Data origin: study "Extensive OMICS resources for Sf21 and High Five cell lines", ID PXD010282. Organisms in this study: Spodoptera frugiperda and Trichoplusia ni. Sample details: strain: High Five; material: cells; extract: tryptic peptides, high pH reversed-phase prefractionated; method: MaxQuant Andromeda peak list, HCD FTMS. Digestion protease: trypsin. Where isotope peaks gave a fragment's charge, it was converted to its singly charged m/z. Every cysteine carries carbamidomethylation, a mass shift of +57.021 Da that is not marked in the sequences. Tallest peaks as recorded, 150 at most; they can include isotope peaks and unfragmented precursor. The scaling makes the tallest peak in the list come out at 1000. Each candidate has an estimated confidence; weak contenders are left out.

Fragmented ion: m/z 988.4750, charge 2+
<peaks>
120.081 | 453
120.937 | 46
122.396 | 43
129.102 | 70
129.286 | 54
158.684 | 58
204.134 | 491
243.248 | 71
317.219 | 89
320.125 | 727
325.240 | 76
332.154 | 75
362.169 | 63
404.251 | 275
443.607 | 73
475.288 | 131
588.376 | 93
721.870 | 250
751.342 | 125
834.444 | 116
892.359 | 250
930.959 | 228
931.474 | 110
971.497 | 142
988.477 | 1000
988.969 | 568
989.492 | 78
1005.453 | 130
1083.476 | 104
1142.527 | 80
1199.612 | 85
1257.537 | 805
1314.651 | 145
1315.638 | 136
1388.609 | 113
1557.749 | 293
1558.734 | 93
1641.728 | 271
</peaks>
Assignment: DGFVDKDDLHDMLASLGK (confident)
Modified residues: none | Calculated monoisotopic mass: 1974.9357 Da | Precursor error: -0.1 ppm | Bonds covered: 15 of 17 | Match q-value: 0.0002 | Protein match: Myosin regulatory light chain sqh (LOC118274584, A0A2H1W6X1)
Ion assignments:
204.13 → y2 +GK
317.22 → y3 +L
404.25 → y4 +S
475.29 → y5 +A
588.38 → y6 +L
834.44 → y8 +DM
971.50 → y9 +H
1199.61 → y11 +DL
1314.65 → y12 +D
721.87 → y13++ +K
1557.75 → y14 +D
930.96 → y17++ +GFV
320.13 → b3 +DGF
892.36 → b8
1005.45 → b9 +L
1142.53 → b10 +H
1257.54 → b11 +D
751.34 → b13++ +ML
129.10 → y1-H2O
1641.73 → b15-H2O
988.48 → p++
362.17 → int(FVD)
120.08 → imm F